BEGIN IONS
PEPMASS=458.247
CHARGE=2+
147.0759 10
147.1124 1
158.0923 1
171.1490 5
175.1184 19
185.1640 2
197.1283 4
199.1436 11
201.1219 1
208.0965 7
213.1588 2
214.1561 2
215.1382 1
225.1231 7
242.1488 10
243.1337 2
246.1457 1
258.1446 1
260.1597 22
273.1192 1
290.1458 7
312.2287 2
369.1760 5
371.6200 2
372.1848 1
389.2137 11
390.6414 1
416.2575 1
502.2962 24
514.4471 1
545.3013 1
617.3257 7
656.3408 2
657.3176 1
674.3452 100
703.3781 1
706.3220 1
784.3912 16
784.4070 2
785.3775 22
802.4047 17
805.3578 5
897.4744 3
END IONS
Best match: LQGDIVDR (0.99)
PTMs: none
Chemical formula: C38H66N12O14
Calculated monoisotopic mass: 914.4821 Da
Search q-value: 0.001
Species: Homo sapiens
Cleavage: one end was not made by the enzyme
Assignments: y1-NH3 (158.0923) | y1 (175.1184) | internal IV-CO (185.1640) | internal IV (213.1588) | a2 (214.1561) | b2-NH3 (225.1231) | b2 (242.1488) | y2-NH3 (273.1192) | y2 (290.1458) | y3-NH3 (372.1848) | y3 (389.2137) | y4 (502.2962) | y5 (617.3257) | y6-H2O (656.3408) | y6-NH3 (657.3176) | y6 (674.3452) | y7-H2O (784.3912) | y7-NH3 (785.3775) | y7 (802.4047)

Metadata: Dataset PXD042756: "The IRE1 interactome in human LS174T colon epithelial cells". The sample under study is from Homo sapiens. Sample conditions: strain: LS174T; material: colon epithelial cell line. The proteins had been digested by trypsin. Measured on Q Exactive. These are deconvoluted peaks, so an ion of higher charge, the precursor included, can appear at its 1+ m/z.